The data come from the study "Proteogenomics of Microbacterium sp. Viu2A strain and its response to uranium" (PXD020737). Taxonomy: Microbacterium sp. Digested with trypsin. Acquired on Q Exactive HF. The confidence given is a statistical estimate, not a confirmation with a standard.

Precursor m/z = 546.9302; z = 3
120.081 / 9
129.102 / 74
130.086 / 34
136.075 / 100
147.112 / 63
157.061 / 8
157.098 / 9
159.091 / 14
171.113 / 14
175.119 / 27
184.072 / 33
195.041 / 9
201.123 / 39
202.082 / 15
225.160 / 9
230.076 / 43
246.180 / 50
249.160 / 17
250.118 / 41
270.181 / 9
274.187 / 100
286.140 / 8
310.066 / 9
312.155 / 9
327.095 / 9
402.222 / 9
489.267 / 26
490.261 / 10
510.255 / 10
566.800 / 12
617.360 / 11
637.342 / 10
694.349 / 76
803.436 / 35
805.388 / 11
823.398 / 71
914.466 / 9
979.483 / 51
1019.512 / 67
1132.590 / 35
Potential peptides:
  NDNYLSEWKNEVK | 99%
Modifications: none; Molecular formula: C72H107N19O25; Mass error: +0.1 ppm; Bonds covered: 8 of 12; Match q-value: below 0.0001; Measured neutral mass: 1637.769 Da; Order not shown by the fragments: N1-D2, N3-Y4, S6-E7, N10-E11
Marked peaks: 147.11: y1 | 246.18: y2 | 489.27: y4 | 617.36: y5 | 803.44: y6 | 402.22: y6^2 | 1019.51: y8 | 510.26: y8^2 | 1132.59: y9 | 566.80: y9^2 | 230.08: b2 | 129.10: y1-18 | 130.09: y1-17 | 914.47: y7-18 | 327.10: b3-17 | 202.08: a2 | 201.12: LS internal | 136.08: Y immonium | 159.09: W immonium
Probably mixed in: LGVEGFTDVR, charge 2, m/z 546.79; its peaks: 171.11: b2 | 175.12: y1 | 270.18: b3 | 274.19: y2 | 490.26: y4 | 694.35: y6 | 979.48: y9